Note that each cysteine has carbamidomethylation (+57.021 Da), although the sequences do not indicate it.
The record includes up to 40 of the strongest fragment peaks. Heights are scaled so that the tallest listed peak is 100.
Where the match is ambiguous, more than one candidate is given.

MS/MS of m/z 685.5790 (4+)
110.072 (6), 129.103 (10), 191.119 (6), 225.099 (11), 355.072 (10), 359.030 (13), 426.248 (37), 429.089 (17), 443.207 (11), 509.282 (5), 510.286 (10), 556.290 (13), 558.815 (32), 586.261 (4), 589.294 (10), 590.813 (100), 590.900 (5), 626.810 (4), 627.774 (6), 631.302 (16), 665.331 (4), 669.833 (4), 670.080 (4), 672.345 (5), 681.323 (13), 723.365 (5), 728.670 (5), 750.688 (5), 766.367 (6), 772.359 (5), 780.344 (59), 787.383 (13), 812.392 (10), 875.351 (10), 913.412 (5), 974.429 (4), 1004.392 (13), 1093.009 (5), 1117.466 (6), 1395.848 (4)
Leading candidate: AFSHLESSDGEAGRDPPAKDVM[+15.9949]PGPR, fairly confident
PTMs: oxidation on M22; Molecular formula: C115H179N35O41S; Precursor mass error: +5.5 ppm; Share of listed intensity explained: 66%; Protein: Adhesion G protein-coupled receptor E5 (ADGRE5, P48960); Location: 465-490; Organism: Homo sapiens; Observed mass: 2738.287 Da
Annotated peaks: y4 at 426.25, y6 +VM[+15.9949] at 672.35, y7 +D at 787.38, y11²⁺ at 590.81, y17³⁺ at 589.29, y21³⁺ at 728.67, y22³⁺ +L at 766.37, b4 at 443.21, b5 +L at 556.29, b7 +ES at 772.36, b9 +SD at 974.43, b15²⁺ at 780.34, y5-CH4SO at 509.28, y11-CH4SO²⁺ at 558.82, a2 at 191.12, prec-NH3⁴⁺ at 681.32, int SH at 225.10, imm H at 110.07

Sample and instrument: Organism(s): Homo sapiens. For these spectra the fragmentation method was HCD.